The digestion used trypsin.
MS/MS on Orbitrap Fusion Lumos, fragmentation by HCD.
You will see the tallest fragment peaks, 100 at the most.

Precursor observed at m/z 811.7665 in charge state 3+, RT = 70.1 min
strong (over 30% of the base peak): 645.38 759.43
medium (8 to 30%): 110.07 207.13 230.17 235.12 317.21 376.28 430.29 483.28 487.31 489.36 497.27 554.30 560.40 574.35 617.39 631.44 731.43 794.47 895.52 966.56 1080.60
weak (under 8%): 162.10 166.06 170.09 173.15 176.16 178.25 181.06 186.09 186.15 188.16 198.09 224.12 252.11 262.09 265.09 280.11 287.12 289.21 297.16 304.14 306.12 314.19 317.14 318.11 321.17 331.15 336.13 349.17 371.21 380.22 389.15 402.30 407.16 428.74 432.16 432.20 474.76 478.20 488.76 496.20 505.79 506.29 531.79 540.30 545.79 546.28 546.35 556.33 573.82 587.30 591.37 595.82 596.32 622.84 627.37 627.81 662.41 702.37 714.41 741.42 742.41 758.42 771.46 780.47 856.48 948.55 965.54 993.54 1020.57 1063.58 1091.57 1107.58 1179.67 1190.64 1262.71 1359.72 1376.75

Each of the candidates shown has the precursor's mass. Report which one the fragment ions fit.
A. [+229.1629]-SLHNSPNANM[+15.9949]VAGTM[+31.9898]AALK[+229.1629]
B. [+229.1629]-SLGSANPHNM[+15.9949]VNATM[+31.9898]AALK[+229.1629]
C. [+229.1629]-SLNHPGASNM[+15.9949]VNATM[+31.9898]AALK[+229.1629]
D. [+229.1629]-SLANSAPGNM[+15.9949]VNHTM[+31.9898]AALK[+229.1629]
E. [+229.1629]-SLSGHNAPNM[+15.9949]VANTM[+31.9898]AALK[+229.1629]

Best fit: B

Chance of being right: 0.90
Assignments: imm(H) 110.07, AN internal 186.09, PH-CO internal 207.13, HN-CO internal 224.12, intact tag 230.17, PH internal 235.12, HN internal 252.11, NM[+15.9949] internal 262.09, TM[+31.9898] internal 265.09, a1 289.21, M[+31.9898]AA internal 306.12, b1 317.21, ATM[+31.9898]-H2O internal 318.11, ATM[+31.9898] internal 336.13, NPH internal 349.17, y1 376.28, a2 402.30, ATM[+31.9898]A internal 407.16, b2 430.29, b3 487.31, b8-NH3^2 488.76, y2 489.36, PHNM[+15.9949] internal 496.20, b8^2 497.27, b9-NH3^2 545.79, b9-NH3^2 isotope 546.28, a4 546.35, b9^2 554.30, b4-H2O 556.33, y3 560.40, b4 574.35, a5 617.39, b5-H2O 627.37, b10^2 627.81, y4 631.44, b5 645.38, a6 731.43, b6-H2O 741.42, b6 759.43, y5 794.47, b7 856.48, y6 895.52, y7-H2O 948.55, a8 965.54, y7 966.56, b8 993.54, y8-NH3 1063.58, y8 1080.60, b9 1107.58, y9 1179.67, y10-CH4SO 1262.71, y11-CH4SO 1376.75